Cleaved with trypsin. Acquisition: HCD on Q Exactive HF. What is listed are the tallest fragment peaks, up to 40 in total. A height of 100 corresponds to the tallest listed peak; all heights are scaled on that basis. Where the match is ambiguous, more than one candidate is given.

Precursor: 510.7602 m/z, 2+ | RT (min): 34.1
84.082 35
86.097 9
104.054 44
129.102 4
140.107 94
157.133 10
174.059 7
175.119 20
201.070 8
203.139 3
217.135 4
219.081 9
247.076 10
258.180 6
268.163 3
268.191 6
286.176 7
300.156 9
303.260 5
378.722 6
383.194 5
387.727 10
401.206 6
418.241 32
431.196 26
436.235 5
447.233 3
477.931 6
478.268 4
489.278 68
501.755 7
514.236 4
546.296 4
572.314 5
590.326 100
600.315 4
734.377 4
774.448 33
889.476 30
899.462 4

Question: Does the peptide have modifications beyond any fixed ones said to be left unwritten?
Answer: The answer is yes: propionylation on K3.

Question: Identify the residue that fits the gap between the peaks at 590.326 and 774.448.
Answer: Difference 184.122, in line with lysine (K) with propionylation (residue mass 184.121).

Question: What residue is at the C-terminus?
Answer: R, arginine.

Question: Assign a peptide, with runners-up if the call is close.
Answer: MDK(prop)TAGSVR
How sure: 90%

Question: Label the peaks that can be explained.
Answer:
m/z 175.119: y_1 +R
m/z 418.241: y_4 +GSV
m/z 489.278: y_5 +A
m/z 590.326: y_6 +T
m/z 774.448: y_7 +K(prop)
m/z 387.727: y_7++
m/z 889.476: y_8 +D
m/z 247.076: b_2 +MD
m/z 431.196: b_3 +K(prop)
m/z 572.314: y_6-H2O
m/z 378.722: y_7-H2O++
m/z 436.235: y_8-H2O++
m/z 514.236: b_4-H2O
m/z 219.081: a_2
m/z 501.755: precursor-H2O++
m/z 258.180: K(prop)T-CO internal
m/z 268.163: K(prop)T-H2O internal
m/z 286.176: K(prop)T internal
m/z 300.156: DK(prop) internal
m/z 383.194: DK(prop)T-H2O internal
m/z 401.206: DK(prop)T internal
m/z 104.054: imm M